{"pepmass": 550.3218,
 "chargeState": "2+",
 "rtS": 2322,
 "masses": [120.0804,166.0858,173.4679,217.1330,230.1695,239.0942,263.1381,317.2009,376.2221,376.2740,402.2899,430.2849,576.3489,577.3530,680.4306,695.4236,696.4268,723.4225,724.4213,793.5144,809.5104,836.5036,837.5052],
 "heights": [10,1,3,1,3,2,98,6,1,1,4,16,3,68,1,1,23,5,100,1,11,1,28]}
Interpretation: [+229.1629]-SLFFLPF
Conf.: 99%
Chemical formula: C55[13C]4H83N8[15N]O11 | Monoisotopic mass: 1098.6317 Da | Cleavages seen: 6 of 6 | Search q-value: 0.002 | Source protein: PLD phosphodiesterase domain-containing protein (CTHT_0050740, G0SD42) | Cleavage: one end was not made by the enzyme
Peaks accounted for: 724.42 [b4], 263.14 [y2], 577.35 [b3], 837.51 [b5], 696.43 [a4], 430.28 [b2], 809.51 [a5], 120.08 [immonium F], 317.20 [b1], 402.29 [a2], 230.17 [intact tag], 166.09 [y1], 376.22 [y3]

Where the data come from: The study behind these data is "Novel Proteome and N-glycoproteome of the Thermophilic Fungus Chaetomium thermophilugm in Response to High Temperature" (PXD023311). Species of origin: Thermochaetoides thermophila. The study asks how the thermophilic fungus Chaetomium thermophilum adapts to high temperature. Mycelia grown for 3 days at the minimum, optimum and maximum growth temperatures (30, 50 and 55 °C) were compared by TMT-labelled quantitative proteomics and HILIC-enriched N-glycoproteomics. Sample details: strain: CGMCC 3.17990; material: mycelium; medium: CCM medium; time: 3 days growth; temperature: 30, 50 and 55 °C mixed in one TMT set; fraction: 17. Proteolysis: trypsin. The instrument was Q Exactive Plus, and the fragmentation method was HCD.